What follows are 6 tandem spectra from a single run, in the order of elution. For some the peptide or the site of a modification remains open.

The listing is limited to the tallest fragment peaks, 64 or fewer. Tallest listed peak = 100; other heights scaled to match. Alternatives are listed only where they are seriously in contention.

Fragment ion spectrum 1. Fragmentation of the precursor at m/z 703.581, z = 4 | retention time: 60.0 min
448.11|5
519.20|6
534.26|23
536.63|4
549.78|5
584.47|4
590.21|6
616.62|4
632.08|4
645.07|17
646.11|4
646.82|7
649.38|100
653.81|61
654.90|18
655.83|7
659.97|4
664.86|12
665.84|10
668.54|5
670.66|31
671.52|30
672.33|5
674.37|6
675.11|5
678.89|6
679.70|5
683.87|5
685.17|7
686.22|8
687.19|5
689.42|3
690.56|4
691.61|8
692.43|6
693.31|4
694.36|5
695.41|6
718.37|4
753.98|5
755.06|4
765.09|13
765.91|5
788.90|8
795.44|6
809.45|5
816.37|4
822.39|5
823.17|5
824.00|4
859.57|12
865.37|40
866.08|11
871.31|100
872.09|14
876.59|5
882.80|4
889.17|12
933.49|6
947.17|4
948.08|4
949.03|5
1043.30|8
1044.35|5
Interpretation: TVPAT[Phospho]PPRTGS[Phospho]PLTVATGNDQAATEAK (outside chance, 20%) / T[Phospho]VPATPPRTGS[Phospho]PLTVATGNDQAATEAK (outside chance, 15%) / TVPATPPRTGS[Phospho]PLTVAT[Phospho]GNDQAATEAK (outside chance, 15%) / TVPAT[Phospho]PPRTGSPLTVAT[Phospho]GNDQAATEAK (outside chance, 10%)
Too few site-determining ions to place the modification firmly.
Peak annotations (best match):
448.11|5 (none)
519.20|6 (y5)
534.26|23 (none)
536.63|4 (none)
549.78|5 (none)
584.47|4 (none)
590.21|6 (none)
616.62|4 (none)
632.08|4 (none)
645.07|17 (none)
646.11|4 (none)
646.82|7 (none)
649.38|100 (none)
653.81|61 (none)
654.90|18 (none)
655.83|7 (none)
659.97|4 (none)
664.86|12 (none)
665.84|10 (none)
668.54|5 (none)
670.66|31 (none)
671.52|30 (none)
672.33|5 (none)
674.37|6 (none)
675.11|5 (none)
678.89|6 (none)
679.70|5 (none)
683.87|5 (none)
685.17|7 (none)
686.22|8 (none)
687.19|5 (none)
689.42|3 (none)
690.56|4 (none)
691.61|8 (none)
692.43|6 (none)
693.31|4 (none)
694.36|5 (none)
695.41|6 (none)
718.37|4 (none)
753.98|5 (none)
755.06|4 (none)
765.09|13 (none)
765.91|5 (none)
788.90|8 (none)
795.44|6 (none)
809.45|5 (none)
816.37|4 (none)
822.39|5 (none)
823.17|5 (none)
824.00|4 (none)
859.57|12 (none)
865.37|40 (none)
866.08|11 (none)
871.31|100 (y25 3+)
872.09|14 (none)
876.59|5 (none)
882.80|4 (none)
889.17|12 (none)
933.49|6 (none)
947.17|4 (none)
948.08|4 (none)
949.03|5 (none)
1043.30|8 (none)
1044.35|5 (none)

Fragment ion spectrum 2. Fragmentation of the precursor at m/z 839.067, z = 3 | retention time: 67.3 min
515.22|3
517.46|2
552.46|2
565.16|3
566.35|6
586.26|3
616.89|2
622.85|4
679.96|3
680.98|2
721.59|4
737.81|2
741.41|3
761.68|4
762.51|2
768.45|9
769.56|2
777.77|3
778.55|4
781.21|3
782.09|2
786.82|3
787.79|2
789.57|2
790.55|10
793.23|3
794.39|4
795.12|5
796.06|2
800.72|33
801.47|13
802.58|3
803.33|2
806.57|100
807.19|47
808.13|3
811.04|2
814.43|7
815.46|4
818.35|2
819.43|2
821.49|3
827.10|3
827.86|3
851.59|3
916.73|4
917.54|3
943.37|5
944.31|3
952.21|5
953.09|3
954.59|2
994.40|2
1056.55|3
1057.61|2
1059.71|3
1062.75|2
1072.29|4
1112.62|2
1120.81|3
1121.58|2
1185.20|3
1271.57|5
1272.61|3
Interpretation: DRSSS[Phospho]APNVHINTIEPVNIDEK (outside chance, 35%) / DRS[Phospho]SSAPNVHINTIEPVNIDEK (outside chance, 35%) / DRSS[Phospho]SAPNVHINTIEPVNIDEK (outside chance, 30%)
Too few site-determining ions to place the modification firmly.
Peak annotations (best match):
515.22|3 (b5-H3PO4)
517.46|2 (none)
552.46|2 (none)
565.16|3 (none)
566.35|6 (none)
586.26|3 (b6-H3PO4)
616.89|2 (none)
622.85|4 (b11 2+)
679.96|3 (none)
680.98|2 (none)
721.59|4 (none)
737.81|2 (none)
741.41|3 (none)
761.68|4 (none)
762.51|2 (none)
768.45|9 (y21-H3PO4 3+)
769.56|2 (none)
777.77|3 (none)
778.55|4 (none)
781.21|3 (b7)
782.09|2 (b7 iso1)
786.82|3 (b14 2+)
787.79|2 (none)
789.57|2 (none)
790.55|10 (b21 3+)
793.23|3 (none)
794.39|4 (none)
795.12|5 (none)
796.06|2 (none)
800.72|33 (y21 3+)
801.47|13 (none)
802.58|3 (none)
803.33|2 (none)
806.57|100 (prec-H3PO4 3+)
807.19|47 (none)
808.13|3 (none)
811.04|2 (y14 2+)
814.43|7 (y7)
815.46|4 (y7 iso1)
818.35|2 (none)
819.43|2 (none)
821.49|3 (none)
827.10|3 (none)
827.86|3 (none)
851.59|3 (none)
916.73|4 (none)
917.54|3 (none)
943.37|5 (y8)
944.31|3 (y8 iso1)
952.21|5 (none)
953.09|3 (none)
954.59|2 (none)
994.40|2 (b9)
1056.55|3 (y9)
1057.61|2 (y9 iso1)
1059.71|3 (none)
1062.75|2 (none)
1072.29|4 (none)
1112.62|2 (none)
1120.81|3 (none)
1121.58|2 (none)
1185.20|3 (none)
1271.57|5 (y11)
1272.61|3 (y11 iso1)

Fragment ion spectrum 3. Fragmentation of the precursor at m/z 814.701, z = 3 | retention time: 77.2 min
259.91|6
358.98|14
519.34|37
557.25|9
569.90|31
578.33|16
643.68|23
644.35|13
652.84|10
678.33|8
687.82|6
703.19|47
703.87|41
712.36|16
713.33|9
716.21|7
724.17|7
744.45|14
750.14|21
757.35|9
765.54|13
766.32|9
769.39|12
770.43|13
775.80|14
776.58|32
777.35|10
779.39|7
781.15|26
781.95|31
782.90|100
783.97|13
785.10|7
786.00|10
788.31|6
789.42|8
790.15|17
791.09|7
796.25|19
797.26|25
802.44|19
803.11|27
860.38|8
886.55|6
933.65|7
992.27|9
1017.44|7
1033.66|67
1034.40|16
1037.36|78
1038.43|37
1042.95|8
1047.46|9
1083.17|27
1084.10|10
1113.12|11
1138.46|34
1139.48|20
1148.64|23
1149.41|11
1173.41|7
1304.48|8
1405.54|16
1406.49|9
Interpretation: MQVPTAEEMSSLTPESS[Phospho]PELAK (uncertain, 55%) / MQVPTAEEMSSLTPES[Phospho]SPELAK (outside chance, 35%)
Too few site-determining ions to place the modification firmly.
Peak annotations (best match):
259.91|6 (b2)
358.98|14 (b3)
519.34|37 (y9 2+)
557.25|9 (y5 or b5)
569.90|31 (y10 2+)
578.33|16 (none)
643.68|23 (none)
644.35|13 (none)
652.84|10 (b12 2+)
678.33|8 (none)
687.82|6 (none)
703.19|47 (b13 2+)
703.87|41 (none)
712.36|16 (none)
713.33|9 (none)
716.21|7 (none)
724.17|7 (y6)
744.45|14 (none)
750.14|21 (none)
757.35|9 (b7)
765.54|13 (none)
766.32|9 (none)
769.39|12 (none)
770.43|13 (none)
775.80|14 (none)
776.58|32 (none)
777.35|10 (none)
779.39|7 (none)
781.15|26 (none)
781.95|31 (prec-H3PO4 3+)
782.90|100 (none)
783.97|13 (none)
785.10|7 (none)
786.00|10 (none)
788.31|6 (none)
789.42|8 (none)
790.15|17 (none)
791.09|7 (none)
796.25|19 (none)
797.26|25 (none)
802.44|19 (none)
803.11|27 (none)
860.38|8 (b16 2+)
886.55|6 (b8)
933.65|7 (none)
992.27|9 (b18 2+)
1017.44|7 (b9)
1033.66|67 (y19-H2O 2+)
1034.40|16 (none)
1037.36|78 (y9)
1038.43|37 (y9 iso1)
1042.95|8 (y19 2+ or y20-H3PO4 2+)
1047.46|9 (b19-H2O 2+)
1083.17|27 (y20-H2O 2+)
1084.10|10 (none)
1113.12|11 (b20 2+)
1138.46|34 (y10)
1139.48|20 (y10 iso1)
1148.64|23 (b21 2+)
1149.41|11 (none)
1173.41|7 (b11-H2O)
1304.48|8 (b12)
1405.54|16 (b13)
1406.49|9 (b13 iso1)

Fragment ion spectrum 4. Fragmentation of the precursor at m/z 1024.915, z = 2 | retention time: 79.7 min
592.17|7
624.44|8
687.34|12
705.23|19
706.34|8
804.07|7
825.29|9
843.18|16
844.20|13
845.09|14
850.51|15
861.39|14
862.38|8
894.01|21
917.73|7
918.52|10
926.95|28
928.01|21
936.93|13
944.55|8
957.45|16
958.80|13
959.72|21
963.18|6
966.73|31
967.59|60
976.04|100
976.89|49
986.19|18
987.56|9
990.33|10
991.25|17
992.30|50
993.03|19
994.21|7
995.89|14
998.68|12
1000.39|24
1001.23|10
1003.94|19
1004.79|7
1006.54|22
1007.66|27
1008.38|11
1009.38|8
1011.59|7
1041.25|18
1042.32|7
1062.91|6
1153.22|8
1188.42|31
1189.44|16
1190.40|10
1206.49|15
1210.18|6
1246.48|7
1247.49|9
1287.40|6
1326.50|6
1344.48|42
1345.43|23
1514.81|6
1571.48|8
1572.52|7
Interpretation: DFSGAGGIGVFSES[Phospho]SSVAS[Phospho]K (outside chance, 20%) / DFSGAGGIGVFSES[Phospho]SS[Phospho]VASK (outside chance, 15%) / DFSGAGGIGVFSESS[Phospho]SVAS[Phospho]K (outside chance, 15%) / DFSGAGGIGVFSES[Phospho]S[Phospho]SVASK (outside chance, 15%)
Too few site-determining ions to place the modification firmly.
Peak annotations (best match):
592.17|7 (b7)
624.44|8 (none)
687.34|12 (b8-H2O)
705.23|19 (b8)
706.34|8 (b8 iso1)
804.07|7 (none)
825.29|9 (y7)
843.18|16 (none)
844.20|13 (none)
845.09|14 (y18-H3PO4 2+)
850.51|15 (y17 2+)
861.39|14 (b10)
862.38|8 (b10 iso1)
894.01|21 (y18 2+)
917.73|7 (none)
918.52|10 (y19-H3PO4 2+)
926.95|28 (none)
928.01|21 (none)
936.93|13 (none)
944.55|8 (none)
957.45|16 (none)
958.80|13 (none)
959.72|21 (none)
963.18|6 (none)
966.73|31 (none)
967.59|60 (y19 2+)
976.04|100 (prec-H3PO4 2+)
976.89|49 (none)
986.19|18 (none)
987.56|9 (none)
990.33|10 (b11-H2O)
991.25|17 (none)
992.30|50 (none)
993.03|19 (none)
994.21|7 (none)
995.89|14 (none)
998.68|12 (none)
1000.39|24 (none)
1001.23|10 (none)
1003.94|19 (none)
1004.79|7 (none)
1006.54|22 (none)
1007.66|27 (none)
1008.38|11 (b11)
1009.38|8 (b11 iso1)
1011.59|7 (none)
1041.25|18 (y9)
1042.32|7 (y9 iso1)
1062.91|6 (none)
1153.22|8 (none)
1188.42|31 (y10)
1189.44|16 (none)
1190.40|10 (none)
1206.49|15 (b13-H2O)
1210.18|6 (none)
1246.48|7 (y12-H3PO4)
1247.49|9 (none)
1287.40|6 (y11)
1326.50|6 (y12-H2O)
1344.48|42 (y12)
1345.43|23 (y12 iso1)
1514.81|6 (y14)
1571.48|8 (y15)
1572.52|7 (y15 iso1)

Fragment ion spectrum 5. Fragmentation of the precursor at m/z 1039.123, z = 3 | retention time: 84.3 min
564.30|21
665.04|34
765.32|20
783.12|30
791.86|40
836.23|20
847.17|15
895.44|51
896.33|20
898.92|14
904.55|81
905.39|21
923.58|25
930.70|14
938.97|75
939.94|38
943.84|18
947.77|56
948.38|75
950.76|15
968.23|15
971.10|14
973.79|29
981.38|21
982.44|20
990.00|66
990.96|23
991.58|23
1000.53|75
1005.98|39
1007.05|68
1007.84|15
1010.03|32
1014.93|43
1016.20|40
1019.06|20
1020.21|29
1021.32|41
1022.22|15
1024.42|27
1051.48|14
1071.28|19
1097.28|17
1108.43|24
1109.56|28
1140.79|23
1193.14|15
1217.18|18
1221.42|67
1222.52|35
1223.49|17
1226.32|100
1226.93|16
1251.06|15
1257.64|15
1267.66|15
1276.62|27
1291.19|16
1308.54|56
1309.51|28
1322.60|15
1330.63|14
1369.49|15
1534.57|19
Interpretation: [Gln->pyro-Glu]-QVVEYYASQGISPGAPRPST[Phospho]PAMTPSPS[Phospho]P (outside chance, 20%) / [Gln->pyro-Glu]-QVVEYYASQGISPGAPRPST[Phospho]PAMTPS[Phospho]PSP (outside chance, 20%) / [Gln->pyro-Glu]-QVVEYYASQGISPGAPRPS[Phospho]TPAMTPSPS[Phospho]P (outside chance, 10%) / [Gln->pyro-Glu]-QVVEYYASQGISPGAPRPS[Phospho]TPAMTPS[Phospho]PSP (outside chance, 10%)
Too few site-determining ions to place the modification firmly.
Peak annotations (best match):
564.30|21 (none)
665.04|34 (y6)
765.32|20 (b6)
783.12|30 (none)
791.86|40 (y14 2+)
836.23|20 (b7)
847.17|15 (none)
895.44|51 (none)
896.33|20 (none)
898.92|14 (y18-H3PO4 2+)
904.55|81 (y17 2+)
905.39|21 (none)
923.58|25 (none)
930.70|14 (none)
938.97|75 (none)
939.94|38 (none)
943.84|18 (none)
947.77|56 (none)
948.38|75 (y18 2+)
950.76|15 (none)
968.23|15 (none)
971.10|14 (none)
973.79|29 (none)
981.38|21 (none)
982.44|20 (none)
990.00|66 (none)
990.96|23 (none)
991.58|23 (none)
1000.53|75 (none)
1005.98|39 (none)
1007.05|68 (none)
1007.84|15 (none)
1010.03|32 (none)
1014.93|43 (none)
1016.20|40 (none)
1019.06|20 (none)
1020.21|29 (none)
1021.32|41 (none)
1022.22|15 (none)
1024.42|27 (none)
1051.48|14 (b9)
1071.28|19 (none)
1097.28|17 (y21 2+)
1108.43|24 (b10)
1109.56|28 (none)
1140.79|23 (y22 2+)
1193.14|15 (none)
1217.18|18 (b23-H2O 2+)
1221.42|67 (b11)
1222.52|35 (b11 iso1)
1223.49|17 (none)
1226.32|100 (b23 2+)
1226.93|16 (none)
1251.06|15 (none)
1257.64|15 (y24 2+)
1267.66|15 (b24-H2O 2+)
1276.62|27 (b24 2+)
1291.19|16 (none)
1308.54|56 (b12)
1309.51|28 (b12 iso1)
1322.60|15 (none)
1330.63|14 (none)
1369.49|15 (none)
1534.57|19 (none)

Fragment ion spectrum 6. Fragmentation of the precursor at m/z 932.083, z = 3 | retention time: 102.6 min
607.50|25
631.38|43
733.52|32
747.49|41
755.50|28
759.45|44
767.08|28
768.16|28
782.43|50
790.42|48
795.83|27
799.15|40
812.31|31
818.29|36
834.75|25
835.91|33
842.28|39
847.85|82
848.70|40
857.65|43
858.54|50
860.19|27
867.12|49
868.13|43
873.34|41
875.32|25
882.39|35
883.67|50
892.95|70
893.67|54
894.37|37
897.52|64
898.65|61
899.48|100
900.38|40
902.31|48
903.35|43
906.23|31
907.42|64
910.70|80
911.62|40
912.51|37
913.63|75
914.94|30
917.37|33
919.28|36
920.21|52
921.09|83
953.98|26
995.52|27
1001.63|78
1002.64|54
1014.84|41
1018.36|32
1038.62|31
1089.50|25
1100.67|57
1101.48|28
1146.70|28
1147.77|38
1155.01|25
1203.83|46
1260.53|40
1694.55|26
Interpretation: LSNGS[Phospho]IDSTDDTS[Phospho]QIVELQELLEK (outside chance, 15%) / LSNGS[Phospho]IDS[Phospho]TDDTSQIVELQELLEK (outside chance, 15%) / LS[Phospho]NGSIDSTDDTS[Phospho]QIVELQELLEK (outside chance, 10%) / LS[Phospho]NGSIDS[Phospho]TDDTSQIVELQELLEK (outside chance, 10%)
Too few site-determining ions to place the modification firmly.
Peak annotations (best match):
607.50|25 (y10 2+)
631.38|43 (y5)
733.52|32 (none)
747.49|41 (none)
755.50|28 (none)
759.45|44 (y6)
767.08|28 (b7)
768.16|28 (none)
782.43|50 (none)
790.42|48 (none)
795.83|27 (none)
799.15|40 (b15-H3PO4 2+)
812.31|31 (none)
818.29|36 (none)
834.75|25 (none)
835.91|33 (none)
842.28|39 (none)
847.85|82 (b15 2+)
848.70|40 (none)
857.65|43 (none)
858.54|50 (none)
860.19|27 (none)
867.12|49 (none)
868.13|43 (none)
873.34|41 (none)
875.32|25 (none)
882.39|35 (none)
883.67|50 (none)
892.95|70 (none)
893.67|54 (none)
894.37|37 (none)
897.52|64 (b16 2+)
898.65|61 (none)
899.48|100 (prec-H3PO4 3+)
900.38|40 (none)
902.31|48 (none)
903.35|43 (none)
906.23|31 (none)
907.42|64 (none)
910.70|80 (none)
911.62|40 (none)
912.51|37 (none)
913.63|75 (none)
914.94|30 (none)
917.37|33 (none)
919.28|36 (none)
920.21|52 (none)
921.09|83 (none)
953.98|26 (none)
995.52|27 (none)
1001.63|78 (y8)
1002.64|54 (y8 iso1)
1014.84|41 (y17 2+)
1018.36|32 (b18 2+)
1038.62|31 (none)
1089.50|25 (none)
1100.67|57 (y9)
1101.48|28 (y9 iso1)
1146.70|28 (b20 2+)
1147.77|38 (none)
1155.01|25 (b21-H3PO4 2+)
1203.83|46 (b21 2+)
1260.53|40 (b22 2+)
1694.55|26 (b15)

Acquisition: The origin of the sample is Mus musculus. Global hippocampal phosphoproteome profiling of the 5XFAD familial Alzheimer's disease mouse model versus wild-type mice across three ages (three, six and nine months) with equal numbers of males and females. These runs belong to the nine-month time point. Recorded for this sample: material: hippocampus; time: 9 months of age; extract: TiO2-enriched phosphopeptides. Proteolytic enzyme: trypsin. MS2 spectra: CID, acquired on LTQ Orbitrap Elite. Fragment m/z values are accurate only to about 0.5.